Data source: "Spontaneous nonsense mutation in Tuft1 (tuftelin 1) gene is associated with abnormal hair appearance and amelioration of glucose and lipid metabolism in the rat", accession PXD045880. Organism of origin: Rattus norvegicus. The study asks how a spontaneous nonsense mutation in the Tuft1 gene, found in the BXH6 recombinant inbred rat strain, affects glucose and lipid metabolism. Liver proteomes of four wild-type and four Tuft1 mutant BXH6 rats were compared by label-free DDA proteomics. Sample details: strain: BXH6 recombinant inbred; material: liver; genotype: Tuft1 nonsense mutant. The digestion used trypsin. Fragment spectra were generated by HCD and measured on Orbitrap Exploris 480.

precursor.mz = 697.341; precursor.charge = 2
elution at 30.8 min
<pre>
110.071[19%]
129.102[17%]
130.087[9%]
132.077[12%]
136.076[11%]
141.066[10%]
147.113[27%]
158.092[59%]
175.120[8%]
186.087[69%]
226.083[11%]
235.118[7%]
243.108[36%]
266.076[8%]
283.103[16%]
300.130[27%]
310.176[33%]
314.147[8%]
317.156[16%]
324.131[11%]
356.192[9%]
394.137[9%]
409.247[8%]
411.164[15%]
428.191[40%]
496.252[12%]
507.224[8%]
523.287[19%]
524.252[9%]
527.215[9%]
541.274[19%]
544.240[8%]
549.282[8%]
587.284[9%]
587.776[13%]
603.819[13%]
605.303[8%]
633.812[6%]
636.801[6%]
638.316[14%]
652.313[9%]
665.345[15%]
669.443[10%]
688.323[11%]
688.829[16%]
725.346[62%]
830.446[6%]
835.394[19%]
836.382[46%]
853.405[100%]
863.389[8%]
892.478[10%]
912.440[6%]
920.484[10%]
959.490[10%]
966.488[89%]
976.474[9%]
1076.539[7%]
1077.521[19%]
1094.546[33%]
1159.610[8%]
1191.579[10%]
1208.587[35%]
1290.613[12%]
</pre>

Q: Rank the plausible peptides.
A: NANQIQSDNVYK
Estimated confidence: 0.99

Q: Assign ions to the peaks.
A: 129.102 y1-H2O, 130.087 y1-NH3, 136.076 immonium Y, 147.113 y1, 158.092 a2, 186.087 b2, 243.108 NQ internal, 283.103 b3-NH3, 300.130 b3, 310.176 y2, 314.147 ANQ internal, 356.192 NQI internal, 409.247 y3, 411.164 b4-NH3, 428.191 b4, 523.287 y4, 541.274 b5, 638.316 y5, 688.829 parent-NH3++, 725.346 y6, 835.394 y7-H2O, 836.382 y7-NH3, 853.405 y7, 966.488 y8, 1076.539 y9-H2O, 1077.521 y9-NH3, 1094.546 y9, 1208.587 y10

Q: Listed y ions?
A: y1, y2, y3, y4, y5, y6, y7, y8, y9 and y10.